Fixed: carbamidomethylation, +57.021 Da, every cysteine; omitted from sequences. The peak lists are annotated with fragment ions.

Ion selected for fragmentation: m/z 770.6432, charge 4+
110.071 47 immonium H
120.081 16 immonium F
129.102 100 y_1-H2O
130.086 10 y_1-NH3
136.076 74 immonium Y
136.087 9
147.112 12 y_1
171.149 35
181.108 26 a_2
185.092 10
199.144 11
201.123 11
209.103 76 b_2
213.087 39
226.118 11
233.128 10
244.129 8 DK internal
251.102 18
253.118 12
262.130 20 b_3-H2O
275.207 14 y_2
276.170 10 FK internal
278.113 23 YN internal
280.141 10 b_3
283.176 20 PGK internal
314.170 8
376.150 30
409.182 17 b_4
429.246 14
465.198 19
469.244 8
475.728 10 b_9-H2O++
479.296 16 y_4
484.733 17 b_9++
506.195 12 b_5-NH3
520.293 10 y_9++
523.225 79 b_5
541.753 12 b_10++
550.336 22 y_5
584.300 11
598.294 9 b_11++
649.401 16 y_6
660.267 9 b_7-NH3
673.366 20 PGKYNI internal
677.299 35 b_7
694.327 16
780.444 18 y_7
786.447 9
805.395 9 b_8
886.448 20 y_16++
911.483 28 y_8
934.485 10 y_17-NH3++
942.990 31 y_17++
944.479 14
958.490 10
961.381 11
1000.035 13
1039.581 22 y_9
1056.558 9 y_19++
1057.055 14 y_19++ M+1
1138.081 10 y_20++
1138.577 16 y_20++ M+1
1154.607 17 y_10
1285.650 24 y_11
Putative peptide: HAAENPGKYNILGTNTIMDKMMVAGFKK (confidence 99%)
Elemental formula: C135H219N37O39S3; Monoisotopic mass: 3078.5453 Da; Intensity explained: 75%; From protein: Heterogeneous nuclear ribonucleoprotein U (HNRNPU, Q00839); Position in protein: 517-544; Organism: Homo sapiens; Observed mass: 3078.544 Da

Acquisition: Sample: Homo sapiens. Proteins were cut into peptides with trypsin. Acquired with HCD fragmentation.